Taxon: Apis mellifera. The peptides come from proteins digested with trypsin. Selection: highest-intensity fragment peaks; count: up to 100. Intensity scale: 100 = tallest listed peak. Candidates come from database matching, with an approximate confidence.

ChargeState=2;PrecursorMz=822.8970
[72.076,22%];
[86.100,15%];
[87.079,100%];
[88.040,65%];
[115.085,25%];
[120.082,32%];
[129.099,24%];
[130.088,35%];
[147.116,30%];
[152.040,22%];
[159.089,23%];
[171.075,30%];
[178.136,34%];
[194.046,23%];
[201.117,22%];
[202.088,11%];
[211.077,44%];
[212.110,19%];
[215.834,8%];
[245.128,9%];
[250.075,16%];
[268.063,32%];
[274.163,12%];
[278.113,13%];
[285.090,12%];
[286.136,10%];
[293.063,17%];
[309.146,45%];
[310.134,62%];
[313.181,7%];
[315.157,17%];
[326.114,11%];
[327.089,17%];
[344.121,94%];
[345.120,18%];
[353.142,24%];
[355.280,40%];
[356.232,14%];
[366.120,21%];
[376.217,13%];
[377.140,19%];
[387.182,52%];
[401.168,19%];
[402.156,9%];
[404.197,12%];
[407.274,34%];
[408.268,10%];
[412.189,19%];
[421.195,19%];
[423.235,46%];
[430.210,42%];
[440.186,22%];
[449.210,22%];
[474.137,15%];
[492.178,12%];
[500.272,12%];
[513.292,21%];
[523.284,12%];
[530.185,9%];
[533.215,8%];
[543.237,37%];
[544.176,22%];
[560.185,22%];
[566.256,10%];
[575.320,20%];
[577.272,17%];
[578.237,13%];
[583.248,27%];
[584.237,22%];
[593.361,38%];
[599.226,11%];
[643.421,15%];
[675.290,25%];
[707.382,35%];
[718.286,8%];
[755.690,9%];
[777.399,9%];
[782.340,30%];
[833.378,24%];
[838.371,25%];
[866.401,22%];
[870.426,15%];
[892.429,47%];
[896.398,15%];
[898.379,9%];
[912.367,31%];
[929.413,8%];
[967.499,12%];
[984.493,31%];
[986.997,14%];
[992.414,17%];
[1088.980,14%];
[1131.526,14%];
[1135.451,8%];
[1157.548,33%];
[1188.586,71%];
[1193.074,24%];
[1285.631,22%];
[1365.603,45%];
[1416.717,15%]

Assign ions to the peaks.
  147.116 y1+
  407.274 y3+
  593.361 y4+
  707.382 y5+
  870.426 y6+
  984.493 y7+
  1131.526 y8+
  1188.586 y9+
  1416.717 y11+
  344.121 b3+
  130.088 y1-NH3+
  967.499 y7-NH3+
  211.077 b2-H2O+
  326.114 b3-H2O+
  327.089 b3-NH3+
  440.186 b4-NH3+
  286.136 internal DLG
  578.237 internal NYNW
  88.040 Imm-D
  120.082 Imm-F
  345.120 b3+ 13C

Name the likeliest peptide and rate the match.
NNDLGFNYNWFLK
ID confidence: firm

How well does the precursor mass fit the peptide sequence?
Theory gives m/z 822.8939; the error is then +3.8 ppm.

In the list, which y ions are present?
y1, y3, y4, y5, y6, y7, y8, y9 and y11.

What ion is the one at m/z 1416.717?
m/z 1416.717 = y11+; the last 11 residues (DLGFNYNWFLK), charge 1+.

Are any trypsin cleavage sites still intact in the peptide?
No, none.